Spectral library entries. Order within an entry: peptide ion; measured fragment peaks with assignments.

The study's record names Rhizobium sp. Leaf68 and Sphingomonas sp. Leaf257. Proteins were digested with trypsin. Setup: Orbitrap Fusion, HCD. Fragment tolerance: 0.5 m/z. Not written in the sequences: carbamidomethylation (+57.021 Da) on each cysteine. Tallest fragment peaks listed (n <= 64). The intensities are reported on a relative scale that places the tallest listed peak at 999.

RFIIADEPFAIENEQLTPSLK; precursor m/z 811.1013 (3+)
120.10=78 F immonium
129.06=98 a1 or y1-H2O
136.07=81
147.09=85 y1
157.08=57
166.97=46
173.08=50
185.12=70
199.06=47
217.08=100
226.09=59
244.09=55
245.08=110
260.20=100 y2
280.15=55
284.17=48
298.18=98
316.14=112
337.05=45
347.21=75 y3
357.17=61
372.18=67
414.33=43
417.35=95 b3
423.32=87 b7^2+
426.30=102 y4-H2O
444.29=999 y4
445.24=207 y4 iso1
466.05=61
471.81=240 b8^2+
486.27=44
522.45=62
527.36=53 y5-H2O
530.37=121 b4
531.34=75
545.37=469 y5
546.29=86 y5 iso1
560.14=47
580.94=147 b10^2+
601.34=95 b5
605.29=59
638.06=79
640.53=55 y6-H2O
658.45=166 y6
659.48=71 y6 iso1
664.82=45
697.38=65
716.39=210 b6
717.32=108 b6 iso1
734.69=48
769.65=88
786.50=95 y7
787.51=47 y7 iso1
823.56=126 b14^2+
845.43=547 b7
846.44=200 b7 iso1
915.59=96 y8
916.61=91
928.38=46
1029.59=161 y9
1030.75=57 y9 iso1
1089.59=83 b9
1160.62=75 b10
1161.53=49 b10 iso1
Probability: 0.99

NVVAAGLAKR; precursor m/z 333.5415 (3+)
112.06=63
115.07=338
120.09=368
127.15=336
129.06=367
130.05=85
141.10=405
143.13=758
144.05=65
147.09=85
152.03=102
158.08=100 y1-NH3
169.07=302
170.17=69
171.09=517
175.12=697 y1
186.08=999 a2
187.39=144
199.14=79
200.18=204
214.07=106 b2
233.23=106
242.16=118
243.15=86
244.22=196 y4^2+
251.09=162
252.15=109
255.16=87
259.18=72
272.79=704 y5^2+
276.19=237
277.18=97
279.10=166
280.13=109
285.13=93 a3 or y2-H2O
286.14=114
298.93=148
303.20=285 y2
308.33=705 y6^2+
310.19=104
313.22=76 b3
315.20=66
322.31=120
326.21=96
343.87=459 y7^2+
357.18=96
374.27=652 y3
375.30=141 y3 iso1
384.37=74
393.28=73 y8^2+
405.23=169
406.17=87
408.21=81
421.17=71
478.28=107
487.40=179 y4
544.37=764 y5
545.31=287 y5 iso1
552.27=199
553.35=150
615.41=735 y6
616.43=252 y6 iso1
686.48=403 y7
687.45=138 y7 iso1
Probability: 0.99